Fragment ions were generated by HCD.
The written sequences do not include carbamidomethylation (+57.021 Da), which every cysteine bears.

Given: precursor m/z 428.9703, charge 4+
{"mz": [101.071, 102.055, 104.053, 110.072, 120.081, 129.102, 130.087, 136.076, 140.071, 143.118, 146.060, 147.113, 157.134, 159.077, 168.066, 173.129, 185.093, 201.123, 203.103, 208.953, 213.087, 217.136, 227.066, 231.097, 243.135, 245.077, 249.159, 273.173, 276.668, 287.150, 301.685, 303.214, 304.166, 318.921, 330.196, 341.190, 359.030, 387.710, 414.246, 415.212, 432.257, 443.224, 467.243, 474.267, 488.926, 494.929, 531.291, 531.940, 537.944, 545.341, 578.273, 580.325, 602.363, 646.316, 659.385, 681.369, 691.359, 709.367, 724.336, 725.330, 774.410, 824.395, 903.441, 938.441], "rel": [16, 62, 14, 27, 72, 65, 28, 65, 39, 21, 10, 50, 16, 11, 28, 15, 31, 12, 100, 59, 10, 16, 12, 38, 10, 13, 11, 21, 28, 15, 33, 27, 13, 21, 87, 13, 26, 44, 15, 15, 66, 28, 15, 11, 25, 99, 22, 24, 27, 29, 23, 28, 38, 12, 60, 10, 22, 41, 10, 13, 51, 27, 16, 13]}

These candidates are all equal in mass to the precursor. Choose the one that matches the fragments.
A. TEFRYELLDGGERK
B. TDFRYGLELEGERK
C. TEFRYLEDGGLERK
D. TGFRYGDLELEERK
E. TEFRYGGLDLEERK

The peptide is TEFRYLEDGGLERK (C). The b and y ion matches total 8 for A, 4 for B, 14 for C, 5 for D and 6 for E.

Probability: 0.99
Peak labels: 102.055 -> imm. E, 120.081 -> imm. F, 129.102 -> y1-H2O, 130.087 -> y1-NH3, 136.076 -> imm. Y, 147.113 -> y1, 203.103 -> a2, 213.087 -> b2-H2O, 227.066 -> int(ED-H2O), 231.097 -> b2, 243.135 -> int(LE), 245.077 -> int(ED), 273.173 -> y4++, 301.685 -> y5++, 303.214 -> y2, 330.196 -> y6++, 387.710 -> y7++, 414.246 -> y3-H2O, 432.257 -> y3, 443.224 -> y8-H2O++, 467.243 -> int(FRY), 494.929 -> y12+++, 537.944 -> y13+++, 545.341 -> y4, 580.325 -> int(FRYL), 602.363 -> y5, 659.385 -> y6, 774.410 -> y7